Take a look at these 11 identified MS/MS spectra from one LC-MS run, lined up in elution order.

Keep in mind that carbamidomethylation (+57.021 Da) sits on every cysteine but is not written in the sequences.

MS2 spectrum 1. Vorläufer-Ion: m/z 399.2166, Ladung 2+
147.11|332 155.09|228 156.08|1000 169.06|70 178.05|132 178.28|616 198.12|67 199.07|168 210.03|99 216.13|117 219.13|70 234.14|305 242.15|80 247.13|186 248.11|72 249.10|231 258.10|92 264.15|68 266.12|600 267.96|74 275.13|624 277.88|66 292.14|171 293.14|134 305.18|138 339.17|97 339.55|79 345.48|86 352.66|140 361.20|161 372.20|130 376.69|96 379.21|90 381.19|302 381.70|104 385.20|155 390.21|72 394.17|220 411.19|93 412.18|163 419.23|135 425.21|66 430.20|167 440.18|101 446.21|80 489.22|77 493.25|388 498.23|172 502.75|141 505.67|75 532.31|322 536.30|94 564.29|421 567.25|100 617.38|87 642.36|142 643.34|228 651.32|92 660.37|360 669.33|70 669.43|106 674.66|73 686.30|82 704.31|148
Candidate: HQLNASK
Confidence: 99%
Lower-ranked matches: none in contention
Interpreted peaks: 266.12 b2; 564.29 b5; 493.25 b4; 660.37 y6; 147.11 y1; 532.31 y5; 234.14 y2; 249.10 b2-NH3; 643.34 y6-NH3; 247.13 b4^2; 361.20 b3-H2O; 642.36 y6-H2O; 305.18 y3; 419.23 y4; 216.13 y2-H2O; 536.30 a5; 651.32 b6; 379.21 b3; 390.21 precursor-H2O^2; 248.11 b2-H2O

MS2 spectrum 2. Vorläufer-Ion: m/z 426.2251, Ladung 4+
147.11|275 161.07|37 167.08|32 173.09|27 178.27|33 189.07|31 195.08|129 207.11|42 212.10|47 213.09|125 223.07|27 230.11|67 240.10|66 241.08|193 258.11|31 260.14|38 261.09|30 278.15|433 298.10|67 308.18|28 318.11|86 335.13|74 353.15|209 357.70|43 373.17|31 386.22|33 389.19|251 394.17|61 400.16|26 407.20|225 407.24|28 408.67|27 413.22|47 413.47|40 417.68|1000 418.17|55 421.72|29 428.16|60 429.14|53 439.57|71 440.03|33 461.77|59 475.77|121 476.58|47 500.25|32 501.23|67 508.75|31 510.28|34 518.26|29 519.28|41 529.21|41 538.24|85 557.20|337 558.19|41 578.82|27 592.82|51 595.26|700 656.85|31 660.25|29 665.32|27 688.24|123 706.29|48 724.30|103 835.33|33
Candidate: SRSVQRVHSFQQDK
Confidence: 90%
Lower-ranked matches: none in contention
Interpreted peaks: 147.11 y1; 475.77 b8^2; 501.23 y4-NH3; 592.82 b10^2; 357.70 b6^2; 207.11 b4-NH3^2; 519.28 b9^2; 510.28 b9-H2O^2; 500.25 y4-H2O; 373.17 y3-NH3; 656.85 b11^2; 518.26 y4; 421.72 precursor-H2O^4; 407.24 b7^2; 665.32 y5
Looks chimeric with: QEGMEMK (2+), giving 258.11 b2; 278.15 y2; 407.20 y3; 538.24 y4; 595.26 y5; 724.30 y6

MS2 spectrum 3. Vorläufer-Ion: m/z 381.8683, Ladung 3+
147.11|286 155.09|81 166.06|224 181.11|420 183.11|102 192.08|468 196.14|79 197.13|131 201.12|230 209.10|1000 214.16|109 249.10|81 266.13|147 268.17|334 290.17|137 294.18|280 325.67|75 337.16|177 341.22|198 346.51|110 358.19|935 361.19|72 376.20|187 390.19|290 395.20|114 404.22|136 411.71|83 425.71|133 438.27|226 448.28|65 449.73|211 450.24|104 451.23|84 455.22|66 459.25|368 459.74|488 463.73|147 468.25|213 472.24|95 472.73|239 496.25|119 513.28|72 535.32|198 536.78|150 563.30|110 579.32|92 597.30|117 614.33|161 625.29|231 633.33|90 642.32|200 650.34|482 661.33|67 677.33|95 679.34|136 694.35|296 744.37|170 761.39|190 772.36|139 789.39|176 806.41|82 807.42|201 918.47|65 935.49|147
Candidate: AHQIDREFK
Confidence: 99%
Lower-ranked matches: none in contention
Interpreted peaks: 209.10 b2; 358.19 y8^3; 459.74 y7-NH3^2; 181.11 a2; 459.25 y7-H2O^2; 694.35 y5; 147.11 y1; 294.18 y2; 468.25 y7^2; 376.20 precursor-NH3^3; 337.16 b3; 536.78 y8^2; 935.49 y7; 290.17 y4^2; 404.22 y6^2; 425.71 b7^2; 677.33 y5-NH3; 579.32 y4; 361.19 b6^2; 513.28 internal QIDR; 918.47 y7-NH3

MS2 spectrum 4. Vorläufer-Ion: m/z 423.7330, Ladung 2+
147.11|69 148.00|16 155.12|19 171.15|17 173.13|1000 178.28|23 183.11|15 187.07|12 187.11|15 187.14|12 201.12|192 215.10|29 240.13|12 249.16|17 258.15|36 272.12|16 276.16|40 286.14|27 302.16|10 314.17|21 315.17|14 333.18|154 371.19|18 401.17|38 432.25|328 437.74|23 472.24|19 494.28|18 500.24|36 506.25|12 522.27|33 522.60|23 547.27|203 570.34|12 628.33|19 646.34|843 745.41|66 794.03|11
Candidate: TVVDVGEK
Confidence: 99%
Lower-ranked matches: none in contention
Interpreted peaks: 173.13 a2; 646.34 y6; 432.25 y4; 547.27 y5; 201.12 b2; 333.18 y3; 147.11 y1; 745.41 y7; 276.16 y2; 401.17 internal DVGE; 258.15 y2-H2O; 215.10 internal VD; 286.14 internal VGE; 314.17 internal VVD; 628.33 y6-H2O; 371.19 internal VDVG; 272.12 internal DVG; 183.11 b2-H2O; 187.11 internal VD-CO; 315.17 y3-H2O; 187.07 internal GE

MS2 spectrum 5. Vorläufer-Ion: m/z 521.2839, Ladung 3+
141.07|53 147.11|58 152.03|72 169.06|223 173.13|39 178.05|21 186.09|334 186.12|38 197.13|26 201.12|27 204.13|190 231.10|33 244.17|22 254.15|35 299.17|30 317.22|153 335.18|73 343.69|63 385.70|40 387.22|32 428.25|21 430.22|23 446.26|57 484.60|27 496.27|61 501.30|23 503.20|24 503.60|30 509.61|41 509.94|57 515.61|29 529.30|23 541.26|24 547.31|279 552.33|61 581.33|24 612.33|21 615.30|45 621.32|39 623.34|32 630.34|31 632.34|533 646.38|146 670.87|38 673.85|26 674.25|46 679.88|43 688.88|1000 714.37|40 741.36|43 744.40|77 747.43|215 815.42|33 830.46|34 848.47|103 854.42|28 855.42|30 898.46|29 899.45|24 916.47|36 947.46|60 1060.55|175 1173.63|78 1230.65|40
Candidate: GQICRVTTVTEIGK
Confidence: 99%
Lower-ranked matches: none in contention
Interpreted peaks: 688.88 y12^2; 632.34 y11^2; 186.09 b2; 547.31 y5; 169.06 b2-NH3; 747.43 y7; 204.13 y2; 317.22 y3; 646.38 y6; 848.47 y8; 744.40 y13-NH3^2; 552.33 y10^2; 147.11 y1; 446.26 y4; 615.30 b5; 679.88 y12-H2O^2; 714.37 b6; 173.13 internal VT-CO; 186.12 y2-H2O; 916.47 b8; 830.46 y8-H2O; 231.10 internal TE; 815.42 b7; 623.34 y11-H2O^2; 299.17 b3; 515.61 precursor-NH3^3; 898.46 b8-H2O; 201.12 internal VT; 899.45 b8-NH3; 430.22 internal ICR; 529.30 y5-H2O; 428.25 y4-H2O

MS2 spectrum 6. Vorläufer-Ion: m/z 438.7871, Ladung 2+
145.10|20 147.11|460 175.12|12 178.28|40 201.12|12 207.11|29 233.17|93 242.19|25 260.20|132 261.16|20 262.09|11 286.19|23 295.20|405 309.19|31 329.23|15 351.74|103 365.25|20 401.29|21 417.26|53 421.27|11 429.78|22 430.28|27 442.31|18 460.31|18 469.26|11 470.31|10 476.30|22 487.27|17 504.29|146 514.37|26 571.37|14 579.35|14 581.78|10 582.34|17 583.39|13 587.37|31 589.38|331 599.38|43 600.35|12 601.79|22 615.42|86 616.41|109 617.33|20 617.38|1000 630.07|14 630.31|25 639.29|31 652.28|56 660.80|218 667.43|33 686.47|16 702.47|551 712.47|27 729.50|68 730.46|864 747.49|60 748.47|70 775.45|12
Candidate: FLRSIIK
Confidence: 99%
Lower-ranked matches: none in contention
Interpreted peaks: 617.38 b5; 730.46 b6; 702.47 a6; 147.11 y1; 589.38 a5; 504.29 b4; 260.20 y2; 233.17 a2; 729.50 y6; 417.26 b3; 309.19 b5^2; 712.47 y6-NH3; 430.28 precursor-NH3^2; 242.19 y2-H2O; 476.30 a4; 429.78 precursor-H2O^2; 261.16 b2; 365.25 y6^2; 460.31 y4; 487.27 b4-NH3; 600.35 b5-NH3; 201.12 internal SI; 470.31 internal LRSI

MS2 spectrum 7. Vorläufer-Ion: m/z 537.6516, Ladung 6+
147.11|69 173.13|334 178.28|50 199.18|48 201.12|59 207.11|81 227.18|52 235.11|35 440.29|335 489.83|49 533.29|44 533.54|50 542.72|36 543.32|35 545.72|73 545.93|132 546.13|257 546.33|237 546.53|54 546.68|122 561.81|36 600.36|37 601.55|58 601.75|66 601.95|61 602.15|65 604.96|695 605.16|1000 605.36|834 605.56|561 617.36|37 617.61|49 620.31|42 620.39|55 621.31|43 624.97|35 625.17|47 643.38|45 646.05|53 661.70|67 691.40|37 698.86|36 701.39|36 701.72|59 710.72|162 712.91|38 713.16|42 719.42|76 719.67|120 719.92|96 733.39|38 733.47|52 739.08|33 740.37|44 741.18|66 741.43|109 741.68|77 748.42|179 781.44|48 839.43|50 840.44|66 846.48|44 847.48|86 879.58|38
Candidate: TVPRLHRPSLQHFREQFLVPGRPVILK
Confidence: 90%
Lower-ranked matches: none in contention
Interpreted peaks: 440.29 y8^2; 173.13 a2; 748.42 b18^3; 710.72 b17^3; 147.11 y1; 661.70 b16^3; 201.12 b2; 646.05 y16^3; 489.83 y9^2; 781.44 b19^3; 643.38 b11^2; 879.58 y8; 600.36 y15^3

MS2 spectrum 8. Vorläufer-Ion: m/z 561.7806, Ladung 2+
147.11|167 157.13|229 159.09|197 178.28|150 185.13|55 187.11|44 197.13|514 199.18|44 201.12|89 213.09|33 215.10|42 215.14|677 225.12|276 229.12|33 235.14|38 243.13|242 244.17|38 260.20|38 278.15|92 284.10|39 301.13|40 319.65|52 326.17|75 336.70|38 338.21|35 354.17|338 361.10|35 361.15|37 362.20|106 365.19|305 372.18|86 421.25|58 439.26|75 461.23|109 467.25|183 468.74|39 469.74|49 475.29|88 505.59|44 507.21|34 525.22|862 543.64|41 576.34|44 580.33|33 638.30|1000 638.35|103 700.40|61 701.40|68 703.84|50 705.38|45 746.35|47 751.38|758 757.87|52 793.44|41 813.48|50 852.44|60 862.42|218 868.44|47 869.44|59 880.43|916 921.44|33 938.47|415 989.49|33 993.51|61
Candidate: ELELLCSMK
Confidence: 99%
Lower-ranked matches: none in contention
Interpreted peaks: 638.30 y5; 880.43 y7; 525.22 y4; 751.38 y6; 215.14 a2; 354.17 b3-H2O; 365.19 y3; 225.12 b2-H2O; 243.13 b2; 862.42 y7-H2O; 467.25 b4-H2O; 147.11 y1; 278.15 y2; 372.18 b3; 993.51 y8; 319.65 y5^2; 361.15 internal LCS; 507.21 y4-H2O; 580.33 b5-H2O
Looks chimeric with: ALWNYLSQK (2+), giving 185.13 b2; 362.20 y3; 475.29 y4; 638.35 y5; 938.47 y7

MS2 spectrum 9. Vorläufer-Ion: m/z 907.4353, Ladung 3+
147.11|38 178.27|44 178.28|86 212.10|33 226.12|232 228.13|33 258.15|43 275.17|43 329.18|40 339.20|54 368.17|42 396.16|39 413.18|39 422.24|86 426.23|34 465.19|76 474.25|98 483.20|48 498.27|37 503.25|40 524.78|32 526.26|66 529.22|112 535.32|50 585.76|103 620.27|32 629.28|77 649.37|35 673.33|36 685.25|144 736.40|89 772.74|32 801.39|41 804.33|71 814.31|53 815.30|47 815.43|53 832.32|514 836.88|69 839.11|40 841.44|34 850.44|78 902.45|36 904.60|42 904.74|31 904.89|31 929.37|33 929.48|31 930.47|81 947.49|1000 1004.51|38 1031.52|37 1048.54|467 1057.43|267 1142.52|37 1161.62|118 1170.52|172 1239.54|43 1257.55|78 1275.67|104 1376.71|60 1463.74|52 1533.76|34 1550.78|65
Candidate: GSNHSSDFPQLSSTNLTPNSNLFQK
Confidence: 99%
Lower-ranked matches: none in contention
Interpreted peaks: 947.49 y8; 832.32 b8; 1048.54 y9; 1057.43 b10; 226.12 internal PQ; 1170.52 b11; 685.25 b7; 1161.62 y10; 529.22 b10^2; 1275.67 y11; 585.76 b11^2; 474.25 y8^2; 736.40 y6; 422.24 y3; 930.47 y8-NH3; 850.44 y7; 1257.55 b12; 629.28 b12^2; 465.19 b9^2; 804.33 a8; 836.88 b16^2; 526.26 internal PNSNL; 1550.78 y14; 1376.71 y12; 339.20 internal PQL; 814.31 b8-H2O; 1463.74 y13; 535.32 y4; 483.20 b5; 815.30 b8-NH3; 1239.54 b12-H2O; 275.17 y2; 258.15 y2-NH3; 368.17 a4; 329.18 internal QLS; 396.16 b4; 413.18 internal PNSN; 147.11 y1; 1031.52 y9-NH3; 1142.52 a11; 673.33 internal PNSNLF; 649.37 y5; 1533.76 y14-NH3; 426.23 internal PQLS; 929.37 b9; 212.10 internal PN; 228.13 internal NL; 620.27 b12-H2O^2; 524.78 y9^2; 929.48 y8-H2O

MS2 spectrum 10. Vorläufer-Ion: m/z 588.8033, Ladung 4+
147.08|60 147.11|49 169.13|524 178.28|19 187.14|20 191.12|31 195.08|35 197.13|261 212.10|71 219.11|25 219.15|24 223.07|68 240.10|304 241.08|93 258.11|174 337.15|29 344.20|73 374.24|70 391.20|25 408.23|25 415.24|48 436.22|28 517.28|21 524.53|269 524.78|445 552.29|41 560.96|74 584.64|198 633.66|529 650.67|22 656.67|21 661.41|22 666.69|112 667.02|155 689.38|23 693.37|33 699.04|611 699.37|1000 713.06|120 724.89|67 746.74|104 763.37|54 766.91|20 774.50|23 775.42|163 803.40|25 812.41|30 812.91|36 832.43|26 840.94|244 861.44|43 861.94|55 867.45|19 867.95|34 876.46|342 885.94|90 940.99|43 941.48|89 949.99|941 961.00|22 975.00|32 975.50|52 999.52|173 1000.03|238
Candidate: EQPVFAMTGLRWGSFRDAGVK
Confidence: 90%
Lower-ranked matches: none in contention
Interpreted peaks: 699.37 y19^3+i; 949.99 y17^2; 699.04 y19^3; 633.66 y17^3; 169.13 internal PV-CO; 524.78 y19^4+i; 876.46 y16^2; 240.10 b2-H2O; 524.53 y19^4; 197.13 internal PV; 840.94 y15^2; 1000.03 y18^2+i; 584.64 y16^3; 258.11 b2; 999.52 y18^2; 775.42 y14^2; 667.02 y18^3+i; 666.69 y18^3; 241.08 b2-NH3; 941.48 y17-NH3^2; 560.96 y15^3; 344.20 internal PVF; 374.24 y4; 724.89 y13^2; 147.11 y1; 415.24 internal PVFA; 940.99 y17-H2O^2; 867.95 y16-NH3^2; 191.12 internal FA-CO; 337.15 b3-H2O; 436.22 b4-H2O; 832.43 y15-NH3^2; 219.11 internal FA; 517.28 y14^3; 766.91 y14-NH3^2; 867.45 y16-H2O^2

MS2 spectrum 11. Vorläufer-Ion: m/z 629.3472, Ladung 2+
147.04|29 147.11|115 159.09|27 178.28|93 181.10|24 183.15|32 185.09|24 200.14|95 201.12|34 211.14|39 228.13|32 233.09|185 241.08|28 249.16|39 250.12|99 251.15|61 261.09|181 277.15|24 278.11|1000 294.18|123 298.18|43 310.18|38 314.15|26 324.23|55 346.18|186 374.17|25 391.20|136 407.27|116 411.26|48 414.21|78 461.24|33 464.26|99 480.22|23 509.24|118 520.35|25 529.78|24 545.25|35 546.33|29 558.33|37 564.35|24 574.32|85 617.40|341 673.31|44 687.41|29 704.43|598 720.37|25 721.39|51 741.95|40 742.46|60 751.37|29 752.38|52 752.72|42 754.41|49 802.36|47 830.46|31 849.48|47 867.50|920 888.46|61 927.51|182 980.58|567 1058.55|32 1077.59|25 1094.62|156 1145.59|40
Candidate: YNIYSPLLFK
Confidence: 99%
Lower-ranked matches: none in contention
Interpreted peaks: 278.11 b2; 867.50 y7; 704.43 y6; 980.58 y8; 617.40 y5; 261.09 b2-NH3; 1094.62 y9; 391.20 b3; 294.18 y2; 407.27 y3; 147.11 y1; 250.12 a2; 200.14 internal NI-CO; 324.23 internal PLL; 411.26 internal SPLL; 849.48 y7-H2O; 298.18 internal SPL; 211.14 internal PL; 461.24 internal IYSP; 228.13 internal NI; 183.15 internal PL-CO; 687.41 y6-NH3; 1077.59 y9-NH3; 374.17 b3-NH3; 520.35 y4; 277.15 y2-NH3; 185.09 internal SP

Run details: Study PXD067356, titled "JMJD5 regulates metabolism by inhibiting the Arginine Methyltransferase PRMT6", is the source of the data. Species in the dataset: Homo sapiens and Mus musculus. Experimental condition: genotype: JMJD5 wild type. Peptides were generated by digestion with trypsin. Mass spectrometer: Orbitrap Fusion Lumos. Fragmentation method: HCD.